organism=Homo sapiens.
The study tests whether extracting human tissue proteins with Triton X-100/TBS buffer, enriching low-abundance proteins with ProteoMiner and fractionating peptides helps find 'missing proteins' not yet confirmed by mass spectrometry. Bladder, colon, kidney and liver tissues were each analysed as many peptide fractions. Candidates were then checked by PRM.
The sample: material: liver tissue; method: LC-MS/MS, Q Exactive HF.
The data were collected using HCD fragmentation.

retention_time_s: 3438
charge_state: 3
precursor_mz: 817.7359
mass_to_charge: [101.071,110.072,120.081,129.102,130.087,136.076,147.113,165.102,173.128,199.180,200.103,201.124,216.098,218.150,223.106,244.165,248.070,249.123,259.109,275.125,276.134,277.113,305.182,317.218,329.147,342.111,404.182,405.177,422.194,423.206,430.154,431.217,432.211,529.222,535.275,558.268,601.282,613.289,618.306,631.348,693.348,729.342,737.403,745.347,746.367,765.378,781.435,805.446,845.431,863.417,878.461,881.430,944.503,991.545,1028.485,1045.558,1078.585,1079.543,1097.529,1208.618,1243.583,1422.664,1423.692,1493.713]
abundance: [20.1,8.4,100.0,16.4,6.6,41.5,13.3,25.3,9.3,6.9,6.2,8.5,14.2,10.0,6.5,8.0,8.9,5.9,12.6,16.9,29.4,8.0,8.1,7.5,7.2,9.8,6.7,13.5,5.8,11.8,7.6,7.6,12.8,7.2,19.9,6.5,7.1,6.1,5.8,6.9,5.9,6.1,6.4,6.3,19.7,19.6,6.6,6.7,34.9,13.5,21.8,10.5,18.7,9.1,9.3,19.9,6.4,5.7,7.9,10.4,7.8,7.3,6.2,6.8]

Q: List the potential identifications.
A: {"HHFLGTSTFSQYTVVDENAVAK": 0.99}

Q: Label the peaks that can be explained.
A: 147.113 = y1+; 218.150 = y2+; 317.218 = y3+; 631.348 = y6+; 746.367 = y7+; 845.431 = y8+; 944.503 = y9+; 1045.558 = y10+; 1208.618 = y11+; 1423.692 = y13+; 275.125 = b2+; 422.194 = b3+; 535.275 = b4+; 693.348 = b6+; 881.430 = b8+; 1028.485 = b9+; 558.268 = b10++; 1243.583 = b11+; 129.102 = y1-H2O+; 130.087 = y1-NH3+; 201.124 = y2-NH3+; 729.342 = y7-NH3+; 404.182 = b3-H2O+; 863.417 = b8-H2O+; 432.211 = b8-H2O++; 1097.529 = b10-H2O+; 613.289 = b11-H2O++; 745.347 = b13-H2O++; 216.098 = SQ internal; 249.123 = TF internal; 430.154 = DENA internal; 101.071 = Imm-Q; 110.072 = Imm-H; 120.081 = Imm-F; 136.076 = Imm-Y

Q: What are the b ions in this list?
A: b2, b3, b4, b6, b8, b9, b10 and b11.

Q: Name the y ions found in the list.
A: y1, y2, y3, y6, y7, y8, y9, y10, y11 and y13.

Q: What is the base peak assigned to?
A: m/z 120.081 is Imm-F: the immonium ion of phenylalanine.